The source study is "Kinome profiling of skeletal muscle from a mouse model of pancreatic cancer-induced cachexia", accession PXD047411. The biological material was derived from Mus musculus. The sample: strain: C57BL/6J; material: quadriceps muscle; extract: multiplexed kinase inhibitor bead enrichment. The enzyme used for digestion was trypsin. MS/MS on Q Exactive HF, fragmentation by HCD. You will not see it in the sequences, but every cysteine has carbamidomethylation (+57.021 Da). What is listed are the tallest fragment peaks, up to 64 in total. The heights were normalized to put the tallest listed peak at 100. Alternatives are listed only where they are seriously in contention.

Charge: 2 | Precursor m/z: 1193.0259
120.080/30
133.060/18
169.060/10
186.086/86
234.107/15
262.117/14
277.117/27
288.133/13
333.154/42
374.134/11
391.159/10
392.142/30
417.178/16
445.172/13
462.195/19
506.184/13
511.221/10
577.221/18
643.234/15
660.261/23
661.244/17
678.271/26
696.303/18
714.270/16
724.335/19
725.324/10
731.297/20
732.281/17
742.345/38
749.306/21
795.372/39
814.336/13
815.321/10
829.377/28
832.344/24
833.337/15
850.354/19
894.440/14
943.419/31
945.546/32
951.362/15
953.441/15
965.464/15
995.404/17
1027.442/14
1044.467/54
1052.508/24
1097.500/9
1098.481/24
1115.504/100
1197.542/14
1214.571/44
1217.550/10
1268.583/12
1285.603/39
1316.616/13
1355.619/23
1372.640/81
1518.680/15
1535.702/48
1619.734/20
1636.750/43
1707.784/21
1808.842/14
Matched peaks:
* 133.060 = y1 +N
* 234.107 = y2 +T
* 742.345 = y7
* 829.377 = y8 +S
* 943.419 = y9 +N
* 1044.467 = y10 +T
* 1115.504 = y11 +A
* 1214.571 = y12 +V
* 1285.603 = y13 +A
* 1372.640 = y14 +S
* 1535.702 = y15 +Y
* 1636.750 = y16 +T
* 1707.784 = y17 +A
* 1808.842 = y18 +T
* 186.086 = b2 +AN
* 333.154 = b3 +F
* 462.195 = b4 +E
* 577.221 = b5 +D
* 678.271 = b6 +T
* 749.306 = b7 +A
* 850.354 = b8 +T
* 724.335 = y7-H2O
* 725.324 = y7-NH3
* 1027.442 = y10-NH3
* 1097.500 = y11-H2O
* 1098.481 = y11-NH3
* 1197.542 = y12-NH3
* 1268.583 = y13-NH3
* 1355.619 = y14-NH3
* 1518.680 = y15-NH3
* 1619.734 = y16-NH3
* 169.060 = b2-NH3
* 445.172 = b4-NH3
* 660.261 = b6-H2O
* 661.244 = b6-NH3
* 731.297 = b7-H2O
* 732.281 = b7-NH3
* 832.344 = b8-H2O
* 995.404 = b9-H2O
* 262.117 = int NF
* 277.117 = int FE
* 374.134 = int FED-H2O
* 391.159 = int NFE
* 392.142 = int FED
* 506.184 = int NFED
* 120.080 = F immonium
Peptide call: ANFEDTATYSAVATNSHGQVSTN
Match probability: 99%
Modifications: none; Chemical formula: C99H149N29O40; Monoisotopic mass: 2384.0517 Da; Error: -6.0 ppm; Share of listed intensity explained: 81%; Protein match: Myomesin 2 (Myom2, Q14BI5); Location: 219-241; Residues whose order the peaks leave open: A1-N2, H17-S21